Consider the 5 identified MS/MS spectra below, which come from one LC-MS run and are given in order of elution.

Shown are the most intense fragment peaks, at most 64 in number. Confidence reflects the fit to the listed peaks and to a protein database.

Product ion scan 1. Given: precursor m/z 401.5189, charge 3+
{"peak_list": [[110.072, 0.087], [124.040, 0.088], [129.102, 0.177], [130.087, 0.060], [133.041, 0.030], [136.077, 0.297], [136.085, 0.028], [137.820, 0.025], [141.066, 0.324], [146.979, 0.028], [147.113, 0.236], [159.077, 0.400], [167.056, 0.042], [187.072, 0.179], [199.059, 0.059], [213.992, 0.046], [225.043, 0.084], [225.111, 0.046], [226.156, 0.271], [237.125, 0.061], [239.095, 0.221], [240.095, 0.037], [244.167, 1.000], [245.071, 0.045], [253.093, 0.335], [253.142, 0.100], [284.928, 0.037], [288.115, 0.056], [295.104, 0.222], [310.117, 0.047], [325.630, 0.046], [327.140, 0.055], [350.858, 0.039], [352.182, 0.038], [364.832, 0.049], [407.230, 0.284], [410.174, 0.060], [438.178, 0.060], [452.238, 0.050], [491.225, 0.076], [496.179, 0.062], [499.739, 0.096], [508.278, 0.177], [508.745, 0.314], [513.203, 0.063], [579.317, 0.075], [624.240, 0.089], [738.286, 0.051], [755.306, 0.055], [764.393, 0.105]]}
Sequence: GEDHGQATYPK
Chance of being right: 99%
Not ruled out: nothing close
Precursor mass error: -1.2 ppm
Backbone bonds with an ion: 8 of 10
Order not shown by the fragments: G1-E2, D3-H4
Marked peaks: {"y1": 147.113, "y2": 244.167, "y3": 407.230, "y4": 508.278, "y5": 579.317, "y7": 764.393, "y9^2": 508.745, "b2": 187.072, "b5": 496.179, "b6": 624.240, "y1-H2O": 129.102, "y1-NH3": 130.087, "y2-H2O": 226.156, "y9-H2O^2": 499.739, "a2": 159.077, "internal DH": 253.093, "internal DHG": 310.117, "internal DHGQ": 438.178, "immonium H": 110.072, "immonium Y": 136.077}

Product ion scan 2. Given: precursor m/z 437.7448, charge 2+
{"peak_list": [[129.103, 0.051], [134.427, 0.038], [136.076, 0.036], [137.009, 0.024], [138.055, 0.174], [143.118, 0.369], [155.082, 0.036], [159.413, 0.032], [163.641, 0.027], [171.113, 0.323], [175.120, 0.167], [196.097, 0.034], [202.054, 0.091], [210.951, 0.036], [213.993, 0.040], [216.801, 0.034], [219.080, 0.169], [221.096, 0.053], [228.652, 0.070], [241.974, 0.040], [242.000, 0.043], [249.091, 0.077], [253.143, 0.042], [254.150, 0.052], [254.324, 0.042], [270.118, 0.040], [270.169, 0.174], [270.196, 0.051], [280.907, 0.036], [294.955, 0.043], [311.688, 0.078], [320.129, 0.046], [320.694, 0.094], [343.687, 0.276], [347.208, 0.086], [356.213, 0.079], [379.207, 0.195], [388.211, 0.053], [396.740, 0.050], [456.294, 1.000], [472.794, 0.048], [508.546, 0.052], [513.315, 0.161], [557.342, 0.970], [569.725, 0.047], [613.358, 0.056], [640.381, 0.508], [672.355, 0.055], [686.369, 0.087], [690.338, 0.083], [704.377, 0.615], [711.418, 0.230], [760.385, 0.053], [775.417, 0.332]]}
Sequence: VAM[Oxidation]TPALR
Chance of being right: 99%
Not ruled out: nothing close
Precursor mass error: +0.9 ppm
Backbone bonds with an ion: 5 of 7
Order not shown by the fragments: P5-L7
Marked peaks: {"y1": 175.120, "y4": 456.294, "y4^2": 228.652, "y5": 557.342, "y6": 704.377, "y7": 775.417, "y7^2": 388.211, "b2": 171.113, "y2-H2O": 270.196, "y5-H2O^2": 270.169, "y6-CH4SO": 640.381, "y6-H2O": 686.369, "y6-H2O^2": 343.687, "y7-CH4SO": 711.418, "y7-CH4SO^2": 356.213, "y7-H2O^2": 379.207, "b3-CH4SO": 254.150, "a2": 143.118, "internal AM[Oxidation]": 219.080, "internal M[Oxidation]T-CO": 221.096, "internal M[Oxidation]T": 249.091, "internal AM[Oxidation]T": 320.129}

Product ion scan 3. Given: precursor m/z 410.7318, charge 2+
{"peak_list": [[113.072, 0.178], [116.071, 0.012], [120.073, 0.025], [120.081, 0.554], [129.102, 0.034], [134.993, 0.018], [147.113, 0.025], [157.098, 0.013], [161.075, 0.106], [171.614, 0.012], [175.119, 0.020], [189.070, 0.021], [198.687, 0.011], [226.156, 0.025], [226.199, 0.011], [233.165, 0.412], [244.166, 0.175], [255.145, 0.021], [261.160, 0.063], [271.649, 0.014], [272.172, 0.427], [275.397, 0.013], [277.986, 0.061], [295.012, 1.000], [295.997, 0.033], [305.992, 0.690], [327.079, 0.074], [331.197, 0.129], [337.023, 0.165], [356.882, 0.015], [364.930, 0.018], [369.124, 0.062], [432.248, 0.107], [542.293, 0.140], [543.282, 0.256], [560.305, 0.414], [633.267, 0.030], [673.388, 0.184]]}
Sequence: FLQTSPK
Chance of being right: 99%
Not ruled out: nothing close
Precursor mass error: -0.0 ppm
Backbone bonds with an ion: 6 of 6
Order not shown by the fragments: none
Marked peaks: {"y1": 147.113, "y2": 244.166, "y3": 331.197, "y4": 432.248, "y5": 560.305, "y6": 673.388, "b2": 261.160, "y1-H2O": 129.102, "y2-H2O": 226.156, "y5-H2O": 542.293, "y5-NH3": 543.282, "y5-H2O^2": 271.649, "a2": 233.165, "immonium F": 120.081}

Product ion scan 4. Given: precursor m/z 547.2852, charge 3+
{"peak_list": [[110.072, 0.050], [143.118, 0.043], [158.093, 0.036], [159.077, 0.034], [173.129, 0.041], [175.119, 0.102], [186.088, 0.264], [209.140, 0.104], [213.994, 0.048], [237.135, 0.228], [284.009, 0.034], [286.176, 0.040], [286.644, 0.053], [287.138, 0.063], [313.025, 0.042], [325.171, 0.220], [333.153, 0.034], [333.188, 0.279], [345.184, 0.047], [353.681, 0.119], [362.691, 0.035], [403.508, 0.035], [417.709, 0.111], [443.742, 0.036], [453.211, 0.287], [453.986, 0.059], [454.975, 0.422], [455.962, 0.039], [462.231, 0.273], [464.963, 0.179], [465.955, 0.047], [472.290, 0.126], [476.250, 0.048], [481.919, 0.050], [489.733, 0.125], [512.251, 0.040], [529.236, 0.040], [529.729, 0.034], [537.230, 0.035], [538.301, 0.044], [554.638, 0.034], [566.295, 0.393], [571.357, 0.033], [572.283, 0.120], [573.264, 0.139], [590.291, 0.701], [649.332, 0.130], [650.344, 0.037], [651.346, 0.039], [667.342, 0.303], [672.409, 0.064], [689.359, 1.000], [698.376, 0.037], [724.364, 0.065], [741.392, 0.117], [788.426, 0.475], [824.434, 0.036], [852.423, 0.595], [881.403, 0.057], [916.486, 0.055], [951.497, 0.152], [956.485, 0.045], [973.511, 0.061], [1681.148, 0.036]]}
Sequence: HVTDLTGQVVQEGTR
Chance of being right: 99%
Not ruled out: nothing close
Precursor mass error: +0.7 ppm
Backbone bonds with an ion: 11 of 14
Order not shown by the fragments: H1-V2, T3-D4, G13-T14
Marked peaks: {"y1": 175.119, "y3": 333.188, "y4": 462.231, "y5": 590.291, "y6": 689.359, "y6^2": 345.184, "y7": 788.426, "y8": 916.486, "y9": 973.511, "b2": 237.135, "b4": 453.211, "b5": 566.295, "b6": 667.342, "b7": 724.364, "b8": 852.423, "b9": 951.497, "b9^2": 476.250, "y1-NH3": 158.093, "y5-H2O": 572.283, "y5-NH3": 573.264, "y5-H2O^2": 286.644, "y5-NH3^2": 287.138, "y9-NH3": 956.485, "b6-H2O": 649.332, "b6-H2O^2": 325.171, "b7-H2O^2": 353.681, "b8-H2O^2": 417.709, "a2": 209.140, "a5": 538.301, "internal TG": 159.077, "internal GQ": 186.088, "immonium H": 110.072}

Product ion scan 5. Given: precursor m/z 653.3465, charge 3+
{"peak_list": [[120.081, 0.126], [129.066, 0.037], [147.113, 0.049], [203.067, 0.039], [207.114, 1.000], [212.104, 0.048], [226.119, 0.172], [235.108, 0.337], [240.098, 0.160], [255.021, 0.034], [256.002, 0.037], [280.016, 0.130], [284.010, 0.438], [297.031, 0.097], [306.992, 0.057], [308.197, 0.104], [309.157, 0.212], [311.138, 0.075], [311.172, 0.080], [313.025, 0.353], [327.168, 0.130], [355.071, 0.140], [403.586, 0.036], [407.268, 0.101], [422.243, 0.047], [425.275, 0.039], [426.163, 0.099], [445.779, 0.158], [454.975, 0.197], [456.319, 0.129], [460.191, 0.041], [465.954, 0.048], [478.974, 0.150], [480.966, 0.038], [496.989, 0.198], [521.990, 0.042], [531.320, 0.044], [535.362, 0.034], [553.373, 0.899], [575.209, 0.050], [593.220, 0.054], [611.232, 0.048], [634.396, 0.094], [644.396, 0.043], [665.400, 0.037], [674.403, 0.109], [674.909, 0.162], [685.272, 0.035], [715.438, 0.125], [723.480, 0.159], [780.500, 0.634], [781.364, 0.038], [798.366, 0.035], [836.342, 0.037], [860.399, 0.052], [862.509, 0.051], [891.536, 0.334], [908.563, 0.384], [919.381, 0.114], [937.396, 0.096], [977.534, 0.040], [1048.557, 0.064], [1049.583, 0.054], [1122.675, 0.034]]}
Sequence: SFSDSSPQTIQGGLPPLVK
Chance of being right: 99%
Not ruled out: nothing close
Precursor mass error: +1.0 ppm
Backbone bonds with an ion: 10 of 18
Order not shown by the fragments: S1-F2, S3-S6, P7-Q8, G13-L14, P16-V18
Marked peaks: {"y1": 147.113, "y4": 456.319, "y5": 553.373, "y7": 723.480, "y8": 780.500, "y9": 908.563, "y13^2": 674.403, "b2": 235.108, "b6": 611.232, "b8": 836.342, "b9": 937.396, "y9-NH3": 891.536, "y13-H2O^2": 665.400, "b6-H2O": 593.220, "b9-H2O": 919.381, "a2": 207.114, "internal SD": 203.067, "internal PQ": 226.119, "internal LPP": 308.197, "internal PQT-H2O": 309.157, "internal PQT": 327.168, "internal PPLV": 407.268, "immonium F": 120.081, "y13^2 13C": 674.909}

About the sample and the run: Sampled organism(s): Homo sapiens. The digest was prepared with trypsin. Fragmentation method: HCD.